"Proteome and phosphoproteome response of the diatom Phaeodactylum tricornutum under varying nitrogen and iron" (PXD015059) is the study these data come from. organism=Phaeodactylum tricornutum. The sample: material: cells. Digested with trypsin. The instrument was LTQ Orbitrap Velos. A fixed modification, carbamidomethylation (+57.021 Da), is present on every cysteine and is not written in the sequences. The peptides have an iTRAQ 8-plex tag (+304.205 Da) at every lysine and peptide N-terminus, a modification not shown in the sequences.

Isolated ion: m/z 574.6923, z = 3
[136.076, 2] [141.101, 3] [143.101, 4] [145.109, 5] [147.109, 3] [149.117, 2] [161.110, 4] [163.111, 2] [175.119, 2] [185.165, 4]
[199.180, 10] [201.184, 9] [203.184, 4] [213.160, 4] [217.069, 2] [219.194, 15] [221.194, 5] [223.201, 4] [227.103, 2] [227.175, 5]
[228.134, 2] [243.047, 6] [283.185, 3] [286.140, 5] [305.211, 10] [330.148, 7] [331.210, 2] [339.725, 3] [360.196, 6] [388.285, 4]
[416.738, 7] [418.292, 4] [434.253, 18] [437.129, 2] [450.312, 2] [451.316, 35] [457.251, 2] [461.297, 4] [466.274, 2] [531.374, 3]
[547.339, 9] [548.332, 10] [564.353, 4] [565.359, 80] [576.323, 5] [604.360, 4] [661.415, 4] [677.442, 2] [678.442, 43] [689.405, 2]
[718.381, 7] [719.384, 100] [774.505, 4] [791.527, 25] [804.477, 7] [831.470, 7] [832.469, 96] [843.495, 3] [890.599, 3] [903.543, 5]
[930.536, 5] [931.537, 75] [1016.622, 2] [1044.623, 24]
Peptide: ELGDLVLLNK 99%
PTMs: only the fixed ones | Elemental formula: C64[13C]14H136N18[15N]2O22 | Theoretical neutral mass: 1721.0548 Da | Mass error: +0.1 ppm | Bonds covered: 9 of 9 | From protein: NADH dehydrogenase subunit 2 (nad2, F1DGM2) | Protein positions: 415-424 | Taxon: Phaeodactylum tricornutum | Measured neutral mass: 1721.055 Da | Order not shown by the fragments: none
Peak identities:
719.384 b4
832.469 b5
565.359 y2
931.537 b6
678.442 y3
451.316 y1
791.527 y4
1044.623 b7
434.253 b1
548.332 y2-17
199.180 int LL-28
305.211 intact tag
547.339 b2
804.477 a5
903.543 a6
227.175 int LL
286.140 int LGD
661.415 y3-17
604.360 b3
774.505 y4-17
213.160 int LV
185.165 int LV-28
890.599 y5
339.725 y3^2
283.185 y2^2
331.210 y3-17^2
228.134 int LN
1016.622 a7